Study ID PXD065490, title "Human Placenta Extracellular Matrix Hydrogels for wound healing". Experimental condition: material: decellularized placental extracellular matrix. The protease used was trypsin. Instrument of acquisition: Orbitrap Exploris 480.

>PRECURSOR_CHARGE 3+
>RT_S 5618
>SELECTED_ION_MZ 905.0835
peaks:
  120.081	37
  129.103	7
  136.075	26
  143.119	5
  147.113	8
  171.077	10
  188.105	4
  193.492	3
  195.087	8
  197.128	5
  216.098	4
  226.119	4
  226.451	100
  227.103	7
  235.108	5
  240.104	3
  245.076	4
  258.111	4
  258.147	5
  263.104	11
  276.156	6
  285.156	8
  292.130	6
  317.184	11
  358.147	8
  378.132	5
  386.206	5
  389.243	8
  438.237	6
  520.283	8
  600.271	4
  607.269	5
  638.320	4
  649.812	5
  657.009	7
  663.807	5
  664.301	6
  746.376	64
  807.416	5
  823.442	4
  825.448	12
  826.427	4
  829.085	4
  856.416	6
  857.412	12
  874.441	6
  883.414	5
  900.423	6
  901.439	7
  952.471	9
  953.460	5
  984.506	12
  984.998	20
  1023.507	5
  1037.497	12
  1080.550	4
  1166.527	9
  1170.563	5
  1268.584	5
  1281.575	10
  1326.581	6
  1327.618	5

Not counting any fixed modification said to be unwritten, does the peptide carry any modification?
Modifications to report: none.

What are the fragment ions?
F immonium at 120.08 | y1-H2O+ at 129.10 | Y immonium at 136.08 | a2+ at 143.12 | y1+ at 147.11 | int. NT-CO at 188.11 | int. PV at 197.13 | int. NT at 216.10 | int. QP at 226.12 | int. PE at 227.10 | int. FD-CO at 235.11 | int. DE at 245.08 | y2-H2O+ at 258.15 | int. FD at 263.10 | y2+ at 276.16 | b3+ at 285.16 | int. YQ at 292.13 | int. PEM at 358.15 | int. DFD at 378.13 | b4+ at 386.21 | y3+ at 389.24 | int. PSGPV at 438.24 | y4+ at 520.28 | int. PEMLE at 600.27 | y6+ at 746.38 | b9+ at 823.44 | y7-H2O+ at 856.42 | y7-NH3+ at 857.41 | y7+ at 874.44 | b10+ at 952.47 | b11+ at 1023.51 | y8+ at 1037.50 | y9+ at 1166.53 | b12+ at 1170.56 | b13-NH3+ at 1268.58 | y10+ at 1281.58

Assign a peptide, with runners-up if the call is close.
#1 VANTPSGPVEAFDFDEYQPEMLEK (confidence 99%)

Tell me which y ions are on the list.
y1, y2, y3, y4, y6, y7, y8, y9 and y10.